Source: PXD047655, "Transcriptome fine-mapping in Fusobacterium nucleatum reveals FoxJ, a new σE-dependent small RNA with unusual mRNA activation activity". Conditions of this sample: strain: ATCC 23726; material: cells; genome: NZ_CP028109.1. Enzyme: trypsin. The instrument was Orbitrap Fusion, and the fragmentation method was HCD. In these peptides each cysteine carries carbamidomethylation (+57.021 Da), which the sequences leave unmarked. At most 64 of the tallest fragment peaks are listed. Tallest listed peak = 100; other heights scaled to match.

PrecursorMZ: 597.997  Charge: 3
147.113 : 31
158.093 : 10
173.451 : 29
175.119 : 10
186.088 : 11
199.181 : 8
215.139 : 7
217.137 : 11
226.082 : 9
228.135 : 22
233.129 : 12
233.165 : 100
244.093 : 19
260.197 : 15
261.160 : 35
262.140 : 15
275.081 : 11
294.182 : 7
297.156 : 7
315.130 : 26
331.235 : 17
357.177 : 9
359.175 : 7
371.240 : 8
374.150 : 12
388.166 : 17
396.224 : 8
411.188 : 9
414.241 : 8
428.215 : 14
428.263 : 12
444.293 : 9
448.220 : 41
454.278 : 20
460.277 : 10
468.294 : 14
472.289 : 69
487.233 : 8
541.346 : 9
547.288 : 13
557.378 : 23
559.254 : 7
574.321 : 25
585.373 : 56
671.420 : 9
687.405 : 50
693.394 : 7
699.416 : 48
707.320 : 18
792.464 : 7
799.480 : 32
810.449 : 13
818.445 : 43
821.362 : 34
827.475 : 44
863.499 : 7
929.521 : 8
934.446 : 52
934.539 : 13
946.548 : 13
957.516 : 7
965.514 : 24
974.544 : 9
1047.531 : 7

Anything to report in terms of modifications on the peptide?
Modifications to report: none.

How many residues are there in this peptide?
The peptide is 15 residues long.

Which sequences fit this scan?
RLTTLNQFMLNEALK
Posterior probability: 99%
Other candidates: n/a

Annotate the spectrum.
472.289 is b4; 585.373 is b5; 687.405 is y6; 699.416 is b6; 827.475 is b7; 818.445 is y7; 799.480 is a7; 147.113 is y1; 315.130 is internal NEA; 574.321 is y5; 965.514 is y8; 557.378 is a5; 228.135 is b4-17^2; 454.278 is b4-18; 244.093 is internal NE; 331.235 is y3; 260.197 is y2; 428.215 is internal LNEA; 946.548 is a8; 810.449 is b7-17; 547.288 is y9^2; 460.277 is y4; 974.544 is b8; 226.082 is internal NE-18; 444.293 is a4; 671.420 is a6; 357.177 is internal LNE; 414.241 is b7^2; 371.240 is b3; 359.175 is internal MLN; 215.139 is internal LT; 957.516 is b8-17
Further peaks fit a co-eluting peptide: FLLNCVWDK [z=2] - 261.160 is b2; 262.140 is y2; 448.220 is y3; 707.320 is y5; 821.362 is y6; 934.446 is y7; 1047.531 is y8